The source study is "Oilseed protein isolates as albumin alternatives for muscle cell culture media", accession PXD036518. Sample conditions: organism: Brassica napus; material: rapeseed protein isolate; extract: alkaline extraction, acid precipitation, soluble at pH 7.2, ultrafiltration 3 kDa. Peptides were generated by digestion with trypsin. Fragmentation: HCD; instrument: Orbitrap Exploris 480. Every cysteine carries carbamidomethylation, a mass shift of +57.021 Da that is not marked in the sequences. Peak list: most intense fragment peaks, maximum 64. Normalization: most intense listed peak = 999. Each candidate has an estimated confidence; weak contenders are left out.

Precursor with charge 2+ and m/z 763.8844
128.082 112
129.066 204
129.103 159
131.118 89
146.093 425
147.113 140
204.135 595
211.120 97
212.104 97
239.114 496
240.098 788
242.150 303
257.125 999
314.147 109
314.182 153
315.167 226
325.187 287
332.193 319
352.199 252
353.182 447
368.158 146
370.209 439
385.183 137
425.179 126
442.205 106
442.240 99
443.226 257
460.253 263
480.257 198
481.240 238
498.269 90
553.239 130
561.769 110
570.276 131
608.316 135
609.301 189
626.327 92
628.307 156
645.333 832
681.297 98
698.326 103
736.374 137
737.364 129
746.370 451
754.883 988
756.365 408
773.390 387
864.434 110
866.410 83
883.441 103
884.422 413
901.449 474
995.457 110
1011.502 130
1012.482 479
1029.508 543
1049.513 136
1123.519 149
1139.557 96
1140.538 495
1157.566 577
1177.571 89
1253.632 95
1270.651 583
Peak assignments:
mz,ion
147.11,y1 +K
204.14,y2 +G
332.19,y3 +Q
460.25,y4 +Q
645.33,y6 +GQ
773.39,y7 +Q
901.45,y8 +Q
1029.51,y9 +Q
1157.57,y10 +Q
1270.65,y11 +I
257.13,b2 +QQ
370.21,b3 +I
498.27,b4 +Q
626.33,b5 +Q
129.10,y1-H2O
314.18,y3-H2O
315.17,y3-NH3
442.24,y4-H2O
443.23,y4-NH3
628.31,y6-NH3
756.37,y7-NH3
884.42,y8-NH3
1012.48,y9-NH3
1140.54,y10-NH3
1253.63,y11-NH3
239.11,b2-H2O
240.10,b2-NH3
352.20,b3-H2O
353.18,b3-NH3
480.26,b4-H2O
481.24,b4-NH3
608.32,b5-H2O
609.30,b5-NH3
736.37,b6-H2O
737.36,b6-NH3
864.43,b7-H2O
1049.51,b9-H2O
1177.57,b10-H2O
754.88,parent-H2O++
242.15,internal QI
314.15,internal QQG
385.18,internal QQQ
442.21,internal QQQG
Likeliest peptide: QQIQQQQGQQQGK
Match probability: 99%
Alternatives: nothing close
Formula: C61H103N23O23
Bond coverage: 10 of 12
From protein: (rape) hypothetical protein (BnaA01g17200D, A0A078H4D8)
Location: 130-142
Neutral mass: 1525.754 Da